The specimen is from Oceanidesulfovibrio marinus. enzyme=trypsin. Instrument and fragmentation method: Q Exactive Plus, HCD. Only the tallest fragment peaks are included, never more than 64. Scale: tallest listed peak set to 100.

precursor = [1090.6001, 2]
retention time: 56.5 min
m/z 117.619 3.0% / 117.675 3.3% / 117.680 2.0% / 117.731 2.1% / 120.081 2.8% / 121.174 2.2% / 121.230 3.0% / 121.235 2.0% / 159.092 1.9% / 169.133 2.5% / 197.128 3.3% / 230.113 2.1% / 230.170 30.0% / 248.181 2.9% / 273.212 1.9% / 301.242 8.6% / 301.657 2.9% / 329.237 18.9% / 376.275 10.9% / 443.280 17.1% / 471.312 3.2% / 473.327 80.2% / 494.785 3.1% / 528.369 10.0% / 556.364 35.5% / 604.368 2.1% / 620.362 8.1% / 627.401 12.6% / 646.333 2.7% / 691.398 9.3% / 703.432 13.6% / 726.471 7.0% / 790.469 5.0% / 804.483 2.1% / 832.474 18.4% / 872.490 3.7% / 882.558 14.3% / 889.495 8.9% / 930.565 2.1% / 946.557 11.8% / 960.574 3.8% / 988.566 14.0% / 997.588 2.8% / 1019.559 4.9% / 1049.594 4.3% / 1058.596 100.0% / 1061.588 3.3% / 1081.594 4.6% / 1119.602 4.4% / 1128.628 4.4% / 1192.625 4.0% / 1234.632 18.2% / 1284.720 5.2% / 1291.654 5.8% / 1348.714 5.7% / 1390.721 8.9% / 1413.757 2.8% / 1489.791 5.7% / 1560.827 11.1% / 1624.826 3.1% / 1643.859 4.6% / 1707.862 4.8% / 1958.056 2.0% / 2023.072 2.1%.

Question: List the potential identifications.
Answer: (tmt)-VNIFEGVMDGVVAM(ox)PK(tmt)
Estimated confidence: 0.99
Alternatives: none

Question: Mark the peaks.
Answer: imm F (120.081), tag ion (230.170), a1 (301.242), b1 (329.237), y1 (376.275), b2 (443.280), y2 (473.327), a3 (528.369), b3 (556.364), y3 (620.362), y4-CH4SO (627.401), y4 (691.398), b4 (703.432), y5-CH4SO (726.471), y5 (790.469), a5 (804.483), b5 (832.474), y7-CH4SO (882.558), b6 (889.495), y7 (946.557), a7 (960.574), b7 (988.566), y8-CH4SO (997.588), parent-CH4SO++ (1058.596), y8 (1061.588), parent-H2O++ (1081.594), b8 (1119.602), y9-CH4SO (1128.628), y9 (1192.625), b9 (1234.632), y11-CH4SO (1284.720), b10 (1291.654), y11 (1348.714), b11 (1390.721), y12-CH4SO (1413.757), b12 (1489.791), b13 (1560.827), y13 (1624.826), b14-CH4SO (1643.859), b14 (1707.862)

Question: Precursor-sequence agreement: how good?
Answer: Theory gives m/z 1090.5966; the error is then +3.2 ppm.

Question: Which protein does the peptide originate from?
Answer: Molybdopterin oxidoreductase (DQK91_01690, A0A6P1ZMU5), residues 620 to 635; it is shared, with other genes numbering 1.

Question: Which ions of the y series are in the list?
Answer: y1, y2, y3, y4, y5, y7, y8, y9, y11 and y13.

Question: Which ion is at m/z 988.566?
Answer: What appears at m/z 988.566 is b7, namely the first 7 residues (VNIFEGV), charge 1+.